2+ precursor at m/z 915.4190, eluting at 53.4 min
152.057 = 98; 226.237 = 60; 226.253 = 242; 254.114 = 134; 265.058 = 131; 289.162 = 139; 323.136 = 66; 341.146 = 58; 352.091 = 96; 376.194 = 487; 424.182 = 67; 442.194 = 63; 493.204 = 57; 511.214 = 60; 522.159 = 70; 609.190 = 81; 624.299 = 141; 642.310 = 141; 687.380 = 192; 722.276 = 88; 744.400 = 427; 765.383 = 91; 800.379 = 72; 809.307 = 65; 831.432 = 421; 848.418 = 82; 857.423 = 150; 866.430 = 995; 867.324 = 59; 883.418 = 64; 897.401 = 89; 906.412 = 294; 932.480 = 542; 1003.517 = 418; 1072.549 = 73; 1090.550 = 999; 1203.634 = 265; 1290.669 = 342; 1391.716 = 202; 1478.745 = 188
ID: S(+79.97)PSSTSLSATSGPTISGGR
Match confidence: probable, 95%
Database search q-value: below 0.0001; Measured neutral mass: 1828.823 Da
Annotation:
152.057 = 98 [none]; 226.237 = 60 [none]; 226.253 = 242 [none]; 254.114 = 134 [b3-H3PO4+]; 265.058 = 131 [b2+]; 289.162 = 139 [y3+]; 323.136 = 66 [none]; 341.146 = 58 [b4-H3PO4+]; 352.091 = 96 [b3+]; 376.194 = 487 [y4+]; 424.182 = 67 [none]; 442.194 = 63 [b5-H3PO4+]; 493.204 = 57 [none]; 511.214 = 60 [none]; 522.159 = 70 [b5-H2O+]; 609.190 = 81 [b6-H2O+]; 624.299 = 141 [none]; 642.310 = 141 [b7-H3PO4+]; 687.380 = 192 [y7+]; 722.276 = 88 [b7-H2O+]; 744.400 = 427 [y8+]; 765.383 = 91 [none]; 800.379 = 72 [b9-H3PO4+]; 809.307 = 65 [b8-H2O+]; 831.432 = 421 [y9+]; 848.418 = 82 [none]; 857.423 = 150 [none]; 866.430 = 995 [p-H3PO4++]; 867.324 = 59 [none]; 883.418 = 64 [none]; 897.401 = 89 [none]; 906.412 = 294 [p-H2O++]; 932.480 = 542 [y10+]; 1003.517 = 418 [y11+]; 1072.549 = 73 [y12-H2O+]; 1090.550 = 999 [y12+]; 1203.634 = 265 [y13+]; 1290.669 = 342 [y14+]; 1391.716 = 202 [y15+]; 1478.745 = 188 [y16+]

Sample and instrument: In terms of species, the sample is from Arabidopsis thaliana. Sample details: strain: Col-0; genotype: wild type; material: shoot; treatment: abscisic acid (ABA); dose: 50 µM; time: 90 min; extract: phosphopeptide enrichment (HAMMOC). Enzyme used for proteolysis: trypsin. Instrument: Q Exactive, HCD.